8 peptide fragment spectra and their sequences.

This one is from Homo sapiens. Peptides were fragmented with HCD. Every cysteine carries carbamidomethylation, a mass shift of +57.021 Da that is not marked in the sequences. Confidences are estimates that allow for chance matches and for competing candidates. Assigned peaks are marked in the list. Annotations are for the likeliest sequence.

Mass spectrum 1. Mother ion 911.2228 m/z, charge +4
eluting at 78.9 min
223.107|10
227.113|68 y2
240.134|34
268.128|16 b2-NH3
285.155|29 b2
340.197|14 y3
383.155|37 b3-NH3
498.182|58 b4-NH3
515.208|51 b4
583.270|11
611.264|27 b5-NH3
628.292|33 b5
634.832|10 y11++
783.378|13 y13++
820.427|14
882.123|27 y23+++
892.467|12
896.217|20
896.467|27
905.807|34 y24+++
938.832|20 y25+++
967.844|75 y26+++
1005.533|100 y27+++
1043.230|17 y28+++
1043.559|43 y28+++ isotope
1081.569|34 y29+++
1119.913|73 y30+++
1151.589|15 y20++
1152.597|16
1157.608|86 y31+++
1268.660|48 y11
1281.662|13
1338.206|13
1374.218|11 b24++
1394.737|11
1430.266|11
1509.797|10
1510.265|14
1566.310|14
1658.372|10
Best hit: (carb)-QIDDILSVASVRPAVLQVECHPYLAQNELIAH 0.90
Elemental formula: C160H257N45O50S
Order not fixed by the main ion series: S10-R12, P13-E19, C20-H21, P22-L24, A25-L29, A31-H32

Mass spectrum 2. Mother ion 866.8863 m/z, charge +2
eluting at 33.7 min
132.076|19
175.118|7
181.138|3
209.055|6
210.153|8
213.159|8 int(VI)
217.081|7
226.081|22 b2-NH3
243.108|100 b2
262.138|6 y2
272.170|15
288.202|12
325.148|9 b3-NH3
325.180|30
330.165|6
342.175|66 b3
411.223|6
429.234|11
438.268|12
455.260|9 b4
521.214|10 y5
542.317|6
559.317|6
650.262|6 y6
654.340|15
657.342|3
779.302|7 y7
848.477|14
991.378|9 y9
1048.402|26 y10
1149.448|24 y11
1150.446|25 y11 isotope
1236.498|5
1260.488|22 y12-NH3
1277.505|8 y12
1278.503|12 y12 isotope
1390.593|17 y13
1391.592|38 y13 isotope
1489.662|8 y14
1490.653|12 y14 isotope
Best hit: NQVIQTGPDEEGSDDK picked at isotope +1 0.90
Elemental formula: C69H110N20O32
Order not fixed by the main ion series: N1-Q2, P8-D9, G12-D14, D15-K16

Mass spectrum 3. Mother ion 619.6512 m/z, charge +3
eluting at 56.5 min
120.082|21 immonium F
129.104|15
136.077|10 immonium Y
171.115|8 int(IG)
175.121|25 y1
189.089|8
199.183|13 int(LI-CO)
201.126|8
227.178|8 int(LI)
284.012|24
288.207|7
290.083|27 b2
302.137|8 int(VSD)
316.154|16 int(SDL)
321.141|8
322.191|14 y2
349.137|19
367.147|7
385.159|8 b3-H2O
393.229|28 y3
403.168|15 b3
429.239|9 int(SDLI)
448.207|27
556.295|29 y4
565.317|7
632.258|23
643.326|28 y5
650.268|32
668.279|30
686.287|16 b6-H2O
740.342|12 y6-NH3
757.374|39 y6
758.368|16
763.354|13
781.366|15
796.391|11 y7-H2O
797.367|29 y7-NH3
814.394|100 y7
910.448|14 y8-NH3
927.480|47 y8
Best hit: (ac)-SCIVSDLIIGNSYAFR 0.99
Elemental formula: C82H129N21O26S
Order not fixed by the main ion series: S1-C2, V4-I8

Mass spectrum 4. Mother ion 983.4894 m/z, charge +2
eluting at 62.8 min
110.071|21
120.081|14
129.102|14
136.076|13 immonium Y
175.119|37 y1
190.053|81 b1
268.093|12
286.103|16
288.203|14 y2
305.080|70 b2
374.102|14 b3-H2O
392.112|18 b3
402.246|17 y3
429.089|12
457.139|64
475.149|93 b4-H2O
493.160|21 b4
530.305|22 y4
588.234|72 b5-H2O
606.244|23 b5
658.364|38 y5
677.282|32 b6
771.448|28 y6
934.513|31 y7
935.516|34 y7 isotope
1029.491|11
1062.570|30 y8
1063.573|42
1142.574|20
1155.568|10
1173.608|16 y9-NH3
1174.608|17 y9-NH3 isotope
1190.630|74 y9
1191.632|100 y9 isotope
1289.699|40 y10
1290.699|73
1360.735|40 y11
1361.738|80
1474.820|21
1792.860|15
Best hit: (ac)-M(ox)DSTLAVQQYIQQNIR 0.99
Elemental formula: C83H136N24O29S
Order not fixed by the main ion series: none

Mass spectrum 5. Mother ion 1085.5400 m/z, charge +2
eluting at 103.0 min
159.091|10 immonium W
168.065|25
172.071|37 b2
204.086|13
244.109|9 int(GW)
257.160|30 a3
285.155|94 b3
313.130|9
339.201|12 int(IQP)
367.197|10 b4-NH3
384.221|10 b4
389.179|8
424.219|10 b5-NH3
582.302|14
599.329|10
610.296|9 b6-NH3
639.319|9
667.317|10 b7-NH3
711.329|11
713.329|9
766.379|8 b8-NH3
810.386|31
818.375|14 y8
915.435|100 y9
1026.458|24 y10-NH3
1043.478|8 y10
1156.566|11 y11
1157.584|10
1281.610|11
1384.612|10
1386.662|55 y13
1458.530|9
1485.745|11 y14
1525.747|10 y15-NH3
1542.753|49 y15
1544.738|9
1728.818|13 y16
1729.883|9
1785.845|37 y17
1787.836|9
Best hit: GNIVGWGVTEIQPHGGAQYVS picked at isotope +1 0.90
Elemental formula: C97H145N27O30
Order not fixed by the main ion series: G1-N2, T9-E10, H14-S21

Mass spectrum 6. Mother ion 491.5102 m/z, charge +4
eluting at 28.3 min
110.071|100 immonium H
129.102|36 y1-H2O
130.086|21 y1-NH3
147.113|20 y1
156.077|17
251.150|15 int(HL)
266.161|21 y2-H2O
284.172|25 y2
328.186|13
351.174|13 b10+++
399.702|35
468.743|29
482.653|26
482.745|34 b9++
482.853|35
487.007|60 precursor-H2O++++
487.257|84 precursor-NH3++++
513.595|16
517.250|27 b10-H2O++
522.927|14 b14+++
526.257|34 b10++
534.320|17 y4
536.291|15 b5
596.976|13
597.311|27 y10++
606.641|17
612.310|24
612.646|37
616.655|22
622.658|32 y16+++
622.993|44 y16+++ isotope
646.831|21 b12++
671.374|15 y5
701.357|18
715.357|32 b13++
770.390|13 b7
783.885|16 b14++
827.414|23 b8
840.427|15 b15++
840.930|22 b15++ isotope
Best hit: PGRPQFSGHSIQHHLHK 0.99
Elemental formula: C87H131N31O22
Order not fixed by the main ion series: G2-Q5, F6-S7, I11-Q12

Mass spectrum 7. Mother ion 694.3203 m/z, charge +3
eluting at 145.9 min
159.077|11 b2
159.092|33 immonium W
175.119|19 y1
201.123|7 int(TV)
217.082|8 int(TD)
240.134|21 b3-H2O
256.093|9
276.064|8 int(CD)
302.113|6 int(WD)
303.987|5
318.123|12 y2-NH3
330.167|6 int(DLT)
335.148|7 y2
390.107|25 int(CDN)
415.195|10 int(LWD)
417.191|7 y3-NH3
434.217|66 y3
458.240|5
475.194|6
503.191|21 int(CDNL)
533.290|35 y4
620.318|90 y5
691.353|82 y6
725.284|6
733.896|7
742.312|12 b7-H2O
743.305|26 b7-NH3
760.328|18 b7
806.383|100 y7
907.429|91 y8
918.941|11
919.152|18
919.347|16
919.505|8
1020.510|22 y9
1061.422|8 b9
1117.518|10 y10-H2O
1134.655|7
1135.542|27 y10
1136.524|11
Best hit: GTVCDNLWDLTDASVVCR 0.99
Elemental formula: C86H137N25O31S2
Order not fixed by the main ion series: G1-T2, V3-L7

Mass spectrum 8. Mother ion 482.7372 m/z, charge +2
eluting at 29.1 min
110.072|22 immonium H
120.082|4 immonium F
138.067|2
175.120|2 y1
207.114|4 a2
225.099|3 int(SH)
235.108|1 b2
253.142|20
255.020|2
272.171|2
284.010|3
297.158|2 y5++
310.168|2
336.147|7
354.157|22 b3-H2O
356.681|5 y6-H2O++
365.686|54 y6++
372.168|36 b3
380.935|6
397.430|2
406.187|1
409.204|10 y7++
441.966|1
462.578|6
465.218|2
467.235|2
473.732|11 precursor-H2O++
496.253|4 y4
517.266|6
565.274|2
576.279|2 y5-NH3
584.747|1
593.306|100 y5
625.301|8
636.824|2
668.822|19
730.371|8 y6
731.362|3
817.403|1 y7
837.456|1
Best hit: FSHPSSFR 0.99
Elemental formula: C44H61N13O12
Order not fixed by the main ion series: S5-F7